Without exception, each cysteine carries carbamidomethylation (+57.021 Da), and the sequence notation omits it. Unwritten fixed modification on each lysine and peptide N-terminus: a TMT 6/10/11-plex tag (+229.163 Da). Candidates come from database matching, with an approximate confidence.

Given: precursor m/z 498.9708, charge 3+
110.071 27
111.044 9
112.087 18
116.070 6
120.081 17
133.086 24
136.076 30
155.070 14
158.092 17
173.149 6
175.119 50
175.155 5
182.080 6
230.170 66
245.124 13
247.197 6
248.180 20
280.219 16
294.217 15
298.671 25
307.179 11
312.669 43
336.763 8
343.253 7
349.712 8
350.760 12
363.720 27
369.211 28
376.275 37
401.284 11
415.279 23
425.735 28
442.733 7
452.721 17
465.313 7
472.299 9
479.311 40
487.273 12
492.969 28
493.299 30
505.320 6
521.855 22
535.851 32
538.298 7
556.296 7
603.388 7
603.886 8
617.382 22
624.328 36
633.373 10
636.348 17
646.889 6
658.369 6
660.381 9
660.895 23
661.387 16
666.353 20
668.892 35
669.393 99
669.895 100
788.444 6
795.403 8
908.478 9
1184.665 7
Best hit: KLEQLYSR
ID confidence: firm, 99%
Molecular formula: C62[13C]8H117N15[15N]2O18
Calculated mass: 1493.8972 Da
Mass error: -4.4 ppm
Matched intensity: 36%
Neutral mass: 1493.891 Da
Residues whose order the peaks leave open: none
Fragment annotation:
110.071 27 ?
111.044 9 ?
112.087 18 imm. R-NH3
116.070 6 ?
120.081 17 ?
133.086 24 ?
136.076 30 imm. Y
155.070 14 ?
158.092 17 y1-NH3
173.149 6 ?
175.119 50 y1
175.155 5 ?
182.080 6 ?
230.170 66 intact tag
245.124 13 y2-NH3
247.197 6 ?
248.180 20 ?
280.219 16 ?
294.217 15 b1++
298.671 25 ?
307.179 11 ?
312.669 43 ?
336.763 8 ?
343.253 7 ?
349.712 8 ?
350.760 12 b2++
363.720 27 ?
369.211 28 ?
376.275 37 ?
401.284 11 ?
415.279 23 b3++
425.735 28 ?
442.733 7 ?
452.721 17 ?
465.313 7 ?
472.299 9 ?
479.311 40 b4++
487.273 12 ?
492.969 28 prec-H2O+++
493.299 30 prec-NH3+++
505.320 6 ?
521.855 22 ?
535.851 32 b5++
538.298 7 y4
556.296 7 ?
603.388 7 ?
603.886 8 ?
617.382 22 b6++
624.328 36 ?
633.373 10 ?
636.348 17 ?
646.889 6 ?
658.369 6 ?
660.381 9 ?
660.895 23 b7++
661.387 16 ?
666.353 20 y5
668.892 35 ?
669.393 99 ?
669.895 100 ?
788.444 6 ?
795.403 8 y6
908.478 9 y7
1184.665 7 ?

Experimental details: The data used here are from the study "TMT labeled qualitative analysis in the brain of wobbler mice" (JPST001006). The material is from Mus musculus. The study compares brain proteomes of wobbler mice, a model of amyotrophic lateral sclerosis (ALS), with wild-type littermates. Samples were TMT-labelled, pooled and fractionated at high pH; each run is one fraction of the pooled mixture. Experimental condition: material: brain; tmt mix: wobbler and wild type; fraction: 5. Proteolysis was carried out with trypsin. These spectra were measured on Q Exactive.